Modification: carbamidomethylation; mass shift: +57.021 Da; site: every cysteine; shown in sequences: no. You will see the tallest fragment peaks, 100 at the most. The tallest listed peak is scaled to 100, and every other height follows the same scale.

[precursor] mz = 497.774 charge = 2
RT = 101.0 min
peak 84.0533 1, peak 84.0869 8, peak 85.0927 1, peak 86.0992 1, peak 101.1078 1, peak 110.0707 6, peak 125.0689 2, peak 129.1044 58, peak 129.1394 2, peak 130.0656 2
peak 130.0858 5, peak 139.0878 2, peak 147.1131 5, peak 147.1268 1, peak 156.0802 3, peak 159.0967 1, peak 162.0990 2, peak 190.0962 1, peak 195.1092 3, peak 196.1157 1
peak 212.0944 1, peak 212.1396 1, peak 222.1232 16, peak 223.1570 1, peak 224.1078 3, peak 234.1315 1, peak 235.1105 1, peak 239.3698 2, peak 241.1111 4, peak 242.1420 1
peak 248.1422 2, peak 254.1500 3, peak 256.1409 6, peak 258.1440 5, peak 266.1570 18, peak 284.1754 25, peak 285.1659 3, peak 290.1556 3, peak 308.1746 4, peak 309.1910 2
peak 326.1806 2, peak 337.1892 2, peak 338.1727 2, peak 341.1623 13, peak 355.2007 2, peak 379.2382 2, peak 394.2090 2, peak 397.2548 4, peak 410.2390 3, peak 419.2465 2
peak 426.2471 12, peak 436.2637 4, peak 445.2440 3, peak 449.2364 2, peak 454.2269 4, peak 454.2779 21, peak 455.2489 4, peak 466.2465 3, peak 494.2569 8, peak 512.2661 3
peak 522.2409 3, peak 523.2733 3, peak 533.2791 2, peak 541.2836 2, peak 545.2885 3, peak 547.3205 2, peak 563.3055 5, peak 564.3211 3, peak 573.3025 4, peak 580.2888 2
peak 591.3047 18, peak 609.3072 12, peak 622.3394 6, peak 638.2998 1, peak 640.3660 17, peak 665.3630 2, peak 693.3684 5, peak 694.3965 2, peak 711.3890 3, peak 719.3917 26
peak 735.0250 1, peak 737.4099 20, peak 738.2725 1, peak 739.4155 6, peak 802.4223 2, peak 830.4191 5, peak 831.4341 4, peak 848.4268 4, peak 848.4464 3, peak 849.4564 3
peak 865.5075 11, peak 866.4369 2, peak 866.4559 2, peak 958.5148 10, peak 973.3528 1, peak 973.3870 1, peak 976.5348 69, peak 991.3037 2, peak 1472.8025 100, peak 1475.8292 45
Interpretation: EKPWGIHK, probability 0.99
Modified residues: none; Monoisotopic mass: 993.5396 Da; Matched intensity: 36%; Neutral mass: 993.533 Da; Order not fixed by the main ion series: none
Assigned peaks: immonium L/I 86.0992 | immonium K 101.1078 | immonium H 110.0707 | y1-H2O 129.1044 | y1-NH3 130.0858 | y1 147.1131 | b2 258.1440 | y2 284.1754 | GIH internal 308.1746 | b3-H2O 337.1892 | b3-NH3 338.1727 | PWG internal 341.1623 | b3 355.2007 | y3 397.2548 | y4-H2O 436.2637 | y4 454.2779 | WGIH internal 494.2569 | b4-H2O 523.2733 | b4 541.2836 | b5-H2O 580.2888 | PWGIH internal 591.3047 | y5 640.3660 | b6-H2O 693.3684 | b6 711.3890 | y6 737.4099 | b7-H2O 830.4191 | b7-NH3 831.4341 | b7 848.4464 | y7 865.5075

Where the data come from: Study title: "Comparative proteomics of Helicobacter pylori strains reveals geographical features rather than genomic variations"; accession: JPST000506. Conditions of this sample: organism: Helicobacter pylori. Digestion: trypsin.